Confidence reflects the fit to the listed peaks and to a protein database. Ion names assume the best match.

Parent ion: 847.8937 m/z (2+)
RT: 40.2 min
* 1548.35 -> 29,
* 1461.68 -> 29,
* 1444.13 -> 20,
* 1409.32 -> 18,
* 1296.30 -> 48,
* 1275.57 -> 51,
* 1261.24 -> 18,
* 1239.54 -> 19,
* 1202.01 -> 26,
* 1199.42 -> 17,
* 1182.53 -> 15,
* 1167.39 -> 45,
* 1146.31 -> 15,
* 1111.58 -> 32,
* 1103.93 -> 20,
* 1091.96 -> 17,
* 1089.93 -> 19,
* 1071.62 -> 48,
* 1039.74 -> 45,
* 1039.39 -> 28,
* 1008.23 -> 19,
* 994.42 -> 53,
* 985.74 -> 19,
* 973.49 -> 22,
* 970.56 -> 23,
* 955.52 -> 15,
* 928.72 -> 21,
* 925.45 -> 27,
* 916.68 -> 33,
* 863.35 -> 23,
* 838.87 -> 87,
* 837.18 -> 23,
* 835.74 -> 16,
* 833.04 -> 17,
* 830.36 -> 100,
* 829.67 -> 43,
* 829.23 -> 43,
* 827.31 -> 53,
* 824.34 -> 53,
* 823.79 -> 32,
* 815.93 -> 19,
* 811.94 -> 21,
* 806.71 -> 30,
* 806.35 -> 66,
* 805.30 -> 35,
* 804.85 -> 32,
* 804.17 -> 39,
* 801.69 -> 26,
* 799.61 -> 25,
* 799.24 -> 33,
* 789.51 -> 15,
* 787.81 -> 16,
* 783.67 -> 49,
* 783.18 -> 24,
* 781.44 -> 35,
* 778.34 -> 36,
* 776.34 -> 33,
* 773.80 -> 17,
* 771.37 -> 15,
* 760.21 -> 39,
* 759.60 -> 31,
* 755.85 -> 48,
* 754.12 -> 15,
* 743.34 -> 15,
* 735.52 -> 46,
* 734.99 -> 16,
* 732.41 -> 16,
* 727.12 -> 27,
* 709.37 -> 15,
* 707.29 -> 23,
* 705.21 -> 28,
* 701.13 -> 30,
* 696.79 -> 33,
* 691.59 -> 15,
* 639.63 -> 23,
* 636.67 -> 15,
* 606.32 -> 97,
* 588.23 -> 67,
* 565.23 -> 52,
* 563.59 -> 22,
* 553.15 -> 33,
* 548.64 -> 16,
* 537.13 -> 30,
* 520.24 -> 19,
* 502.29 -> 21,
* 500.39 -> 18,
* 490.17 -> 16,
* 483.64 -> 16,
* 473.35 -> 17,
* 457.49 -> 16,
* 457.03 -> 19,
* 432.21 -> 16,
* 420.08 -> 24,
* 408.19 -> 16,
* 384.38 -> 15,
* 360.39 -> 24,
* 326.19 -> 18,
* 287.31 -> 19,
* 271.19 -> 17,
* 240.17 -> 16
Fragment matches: 420.08 y4, 500.39 a5, 520.24 y10²⁺, 606.32 y6, 707.29 y7, 755.85 y14²⁺, 778.34 y8, 838.87 prec-H2O²⁺, 925.45 y9, 970.56 b9-H2O, 1039.39 y10, 1167.39 y11, 1275.57 b12, 1296.30 y12, 1461.68 b14
Candidates: {"IATLEQNM[Oxidation]ATGEDASK": 0.99}
Elemental formula: C68H115N19O29S
Precursor mass error: -5.9 ppm
Explained intensity: 21%
From protein: Sec1-like protein (AB1Y20_000015, A0AB34K790)
Residues: 428-443
Protein's organism: Prymnesium parvum
Precursor neutral mass: 1693.773 Da
Stretches of unproven order: I1-A2, T3-L4, G11-E12, D13-A14, S15-K16

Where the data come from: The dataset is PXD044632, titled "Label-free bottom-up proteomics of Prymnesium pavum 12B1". Organism(s): Prymnesium parvum. Recorded for this sample: strain: 12B1; material: lyophilized cell pellet; extract: tryptic peptides (urea/SDS lysate). Cleavage enzyme: trypsin. Fragmentation: CID; instrument: Orbitrap Fusion. MS2 resolution: low (0.5 m/z tolerance).